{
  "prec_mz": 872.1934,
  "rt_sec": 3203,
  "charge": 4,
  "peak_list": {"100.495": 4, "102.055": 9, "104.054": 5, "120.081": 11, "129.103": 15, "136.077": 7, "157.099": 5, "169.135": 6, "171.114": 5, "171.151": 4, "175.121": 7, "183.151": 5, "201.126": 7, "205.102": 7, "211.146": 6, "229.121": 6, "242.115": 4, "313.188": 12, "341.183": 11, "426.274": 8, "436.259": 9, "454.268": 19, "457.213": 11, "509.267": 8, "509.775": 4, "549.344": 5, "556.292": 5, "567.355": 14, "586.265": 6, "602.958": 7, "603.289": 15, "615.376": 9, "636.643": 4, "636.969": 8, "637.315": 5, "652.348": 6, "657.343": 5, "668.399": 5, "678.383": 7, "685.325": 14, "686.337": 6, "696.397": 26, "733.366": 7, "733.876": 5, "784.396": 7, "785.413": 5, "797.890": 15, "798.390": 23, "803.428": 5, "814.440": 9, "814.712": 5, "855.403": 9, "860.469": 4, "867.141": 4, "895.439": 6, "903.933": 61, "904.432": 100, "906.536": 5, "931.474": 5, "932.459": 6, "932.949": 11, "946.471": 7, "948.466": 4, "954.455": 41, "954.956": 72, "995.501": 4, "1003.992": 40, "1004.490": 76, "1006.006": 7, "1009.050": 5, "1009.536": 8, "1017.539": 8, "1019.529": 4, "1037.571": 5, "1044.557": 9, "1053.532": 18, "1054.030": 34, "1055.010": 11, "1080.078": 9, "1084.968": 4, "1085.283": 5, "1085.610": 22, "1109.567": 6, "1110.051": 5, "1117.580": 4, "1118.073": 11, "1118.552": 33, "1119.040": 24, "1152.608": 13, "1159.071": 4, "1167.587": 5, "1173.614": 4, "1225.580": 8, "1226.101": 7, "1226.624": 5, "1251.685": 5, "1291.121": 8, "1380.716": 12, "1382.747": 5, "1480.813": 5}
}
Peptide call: SGPVLLEPIMDVEVVTPDEYLGDVMGDLNGRR
Confidence in the match: 0.99
Modified residues: none; Elemental formula: C151H245N39O51S2; Calculated monoisotopic mass: 3484.7218 Da; Error: +6.5 ppm; Share of listed intensity explained: 63%; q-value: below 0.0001; Protein's organism: Nitratidesulfovibrio vulgaris; Observed mass: 3484.744 Da; Order not shown by the fragments: S1-P3, P8-I9, Y20-D23, V24-D27, L28-R31
Interpreted peaks:
102.055,Imm-E
104.054,Imm-M
136.077,Imm-Y
175.121,y1
242.115,b3
313.188,a4
341.183,b4
426.274,a5
436.259,b5-H2O
454.268,b5
457.213,int PIMD
509.267,y9^2
549.344,b6-H2O
567.355,b6
602.958,y16^3
615.376,y5
636.643,y17^3
668.399,a7
678.383,b7-H2O
685.325,int PIMDVE
696.397,b7
733.366,y13^2
797.890,y14^2
798.390,y14^2 iso1
855.403,y15^2
903.933,y16^2
904.432,y16^2 iso1
906.536,b9
954.455,y17^2
954.956,y17^2 iso1
1003.992,y18^2
1004.490,y18^2 iso1
1017.539,y9
1037.571,b10
1053.532,y19^2
1054.030,y19^2 iso1
1152.608,b11
1159.071,y21-NH3^2
1167.587,y21^2
1251.685,b12
1380.716,b13

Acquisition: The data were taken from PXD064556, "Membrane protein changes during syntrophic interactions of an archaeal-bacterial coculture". The study's record names Nitratidesulfovibrio vulgaris str. Hildenborough and Methanococcus maripaludis S2. Conditions of this sample: material: whole cells; medium: CCMA medium, anaerobic, 37 °C; time: stationary phase. The protein sample was treated with trypsin for digestion. MS/MS on Orbitrap Exploris 480, fragmentation by HCD.